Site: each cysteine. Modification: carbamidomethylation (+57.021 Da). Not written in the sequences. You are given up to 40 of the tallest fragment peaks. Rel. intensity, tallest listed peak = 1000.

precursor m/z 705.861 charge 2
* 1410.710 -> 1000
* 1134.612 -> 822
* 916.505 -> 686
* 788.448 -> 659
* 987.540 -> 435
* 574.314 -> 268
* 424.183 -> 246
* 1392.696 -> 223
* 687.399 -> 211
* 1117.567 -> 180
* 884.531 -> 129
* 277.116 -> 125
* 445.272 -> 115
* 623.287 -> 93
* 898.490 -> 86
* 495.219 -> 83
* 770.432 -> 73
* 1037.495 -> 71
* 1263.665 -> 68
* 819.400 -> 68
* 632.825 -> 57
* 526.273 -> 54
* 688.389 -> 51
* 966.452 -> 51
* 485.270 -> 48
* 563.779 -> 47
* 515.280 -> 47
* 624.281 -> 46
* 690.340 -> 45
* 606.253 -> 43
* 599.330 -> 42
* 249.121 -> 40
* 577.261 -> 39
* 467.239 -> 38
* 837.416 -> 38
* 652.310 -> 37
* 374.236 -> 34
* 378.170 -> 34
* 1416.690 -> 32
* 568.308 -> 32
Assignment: FEFAQTLEAVQK
Estimated confidence: 99%
Modifications: none
Calculated monoisotopic mass: 1409.7191 Da
Backbone bonds with an ion: 9 of 11
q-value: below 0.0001
From protein: Phenylacetyl-CoA ligase-like protein (PDIGIT_LOCUS2906, A0A9W4U7L1)
Observed mass: 1409.707 Da
Stretches of unproven order: V10-K12
Interpreted peaks: y3 +VQK (374.236); y4 +A (445.272); y5 +E (574.314); y6 +L (687.399); y7 +T (788.448); y8 +Q (916.505); y9 +A (987.540); y10 +F (1134.612); y11 +E (1263.665); b2 +FE (277.116); b3 +F (424.183); b4 +A (495.219); b5 +Q (623.287); b7 +TL (837.416); b8 +E (966.452); b9 +A (1037.495); y7-18 (770.432); y8-18 (898.490); y9-18^2+ (485.270); y10-17 (1117.567); b5-17 (606.253); b7-18 (819.400); a2 (249.121); parent (1410.710)

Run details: Origin (species): Periconia digitata. The sample: strain: Y3 (CNCM I-4278); material: mycelium. The digesting enzyme was trypsin. Analysis was carried out on timsTOF Pro.